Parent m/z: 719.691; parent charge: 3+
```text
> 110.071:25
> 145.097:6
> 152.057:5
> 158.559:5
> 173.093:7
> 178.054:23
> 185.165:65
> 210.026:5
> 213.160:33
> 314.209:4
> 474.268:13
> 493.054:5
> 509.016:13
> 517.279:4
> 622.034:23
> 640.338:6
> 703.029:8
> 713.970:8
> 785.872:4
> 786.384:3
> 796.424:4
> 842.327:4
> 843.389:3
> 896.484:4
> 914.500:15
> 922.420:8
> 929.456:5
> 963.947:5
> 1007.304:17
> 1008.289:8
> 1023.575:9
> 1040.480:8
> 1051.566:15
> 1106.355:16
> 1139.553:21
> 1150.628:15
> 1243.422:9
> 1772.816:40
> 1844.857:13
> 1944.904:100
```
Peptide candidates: {"VITASDSSGTVVDESGFTKEK": "90%"}
Modifications: none; Molecular formula: C91H149N23O37; Share of listed intensity explained: 53%; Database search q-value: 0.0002; Taxon: Escherichia coli
Fragment assignments:
```text
> 110.071:25 [none]
> 145.097:6 [internal-TA-CO]
> 152.057:5 [none]
> 158.559:5 [none]
> 173.093:7 [internal-TA]
> 178.054:23 [none]
> 185.165:65 [a2]
> 210.026:5 [none]
> 213.160:33 [b2]
> 314.209:4 [b3]
> 474.268:13 [none]
> 493.054:5 [none]
> 509.016:13 [none]
> 517.279:4 [none]
> 622.034:23 [none]
> 640.338:6 [none]
> 703.029:8 [none]
> 713.970:8 [none]
> 785.872:4 [y15^2]
> 786.384:3 [none]
> 796.424:4 [y7]
> 842.327:4 [none]
> 843.389:3 [y16^2]
> 896.484:4 [none]
> 914.500:15 [none]
> 922.420:8 [y18^2]
> 929.456:5 [none]
> 963.947:5 [y19-H2O^2]
> 1007.304:17 [none]
> 1008.289:8 [none]
> 1023.575:9 [none]
> 1040.480:8 [y9]
> 1051.566:15 [none]
> 1106.355:16 [none]
> 1139.553:21 [y10]
> 1150.628:15 [none]
> 1243.422:9 [none]
> 1772.816:40 [y17]
> 1844.857:13 [none]
> 1944.904:100 [y19]
```

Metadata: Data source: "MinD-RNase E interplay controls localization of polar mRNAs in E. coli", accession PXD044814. The sample analysed here came from Escherichia coli. Minicells purified and lysed; anti-GFP pull-down of MS2-GFP-bound mRNA-protein complexes; on-bead trypsin digestion, C18 stage tips; nano-UPLC (Easy-nLC1000) 240-min gradient on Q Exactive Plus, HCD; MaxQuant/Perseus analysis. Digested with trypsin. The peptides were measured on Q Exactive Plus. These are deconvoluted peaks, so an ion of higher charge, the precursor included, can appear at its 1+ m/z.